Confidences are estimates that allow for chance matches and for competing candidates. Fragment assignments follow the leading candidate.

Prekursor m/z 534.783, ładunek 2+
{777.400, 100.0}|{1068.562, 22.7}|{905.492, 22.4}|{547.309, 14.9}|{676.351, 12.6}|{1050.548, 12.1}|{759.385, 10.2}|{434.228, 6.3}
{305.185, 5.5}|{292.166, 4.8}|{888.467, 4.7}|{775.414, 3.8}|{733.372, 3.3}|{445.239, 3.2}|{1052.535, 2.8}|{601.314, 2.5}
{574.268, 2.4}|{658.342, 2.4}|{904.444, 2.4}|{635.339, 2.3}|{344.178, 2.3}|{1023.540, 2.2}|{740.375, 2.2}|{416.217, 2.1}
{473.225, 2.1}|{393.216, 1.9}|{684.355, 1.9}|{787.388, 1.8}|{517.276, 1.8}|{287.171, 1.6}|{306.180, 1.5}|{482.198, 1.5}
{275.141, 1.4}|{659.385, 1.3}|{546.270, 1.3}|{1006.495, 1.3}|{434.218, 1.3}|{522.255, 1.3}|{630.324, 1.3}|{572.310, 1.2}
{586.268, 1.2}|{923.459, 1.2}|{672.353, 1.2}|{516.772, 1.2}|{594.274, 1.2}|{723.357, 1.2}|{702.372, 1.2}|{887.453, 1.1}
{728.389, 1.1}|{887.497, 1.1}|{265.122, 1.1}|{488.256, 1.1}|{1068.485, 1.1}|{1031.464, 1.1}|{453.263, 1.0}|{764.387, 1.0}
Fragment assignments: y3 +TGK 305.185, y4 +E 434.228, y5 +L 547.309, y6 +E 676.351, y7 +T 777.400, y8 +K 905.492, b2 +YK 292.166, b3 +T 393.216, b4 +E 522.255, b5 +L 635.339, b6 +E 764.387, y3-H2O 287.171, y4-H2O 416.217, y6-H2O 658.342, y7-H2O 759.385, y8-H2O 887.497, y8-NH3 888.467, b2-NH3 275.141, b8-H2O 904.444, p 1068.562, internal TELE 473.225
Potential peptides: {"YKTELETGK": "very high"}
Calculated mass: 1067.5499 Da; Intensity explained: 76%; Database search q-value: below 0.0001; Order taken from the database: T7-K9

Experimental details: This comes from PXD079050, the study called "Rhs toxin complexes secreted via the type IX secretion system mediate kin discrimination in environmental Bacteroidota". Material from Chryseobacterium nematophagum was analysed. Conditions of this sample: material: culture supernatant (secreted proteins); time: overnight culture; extract: TCA precipitation. Proteins were digested with trypsin. What were the spectra measured on? timsTOF HT.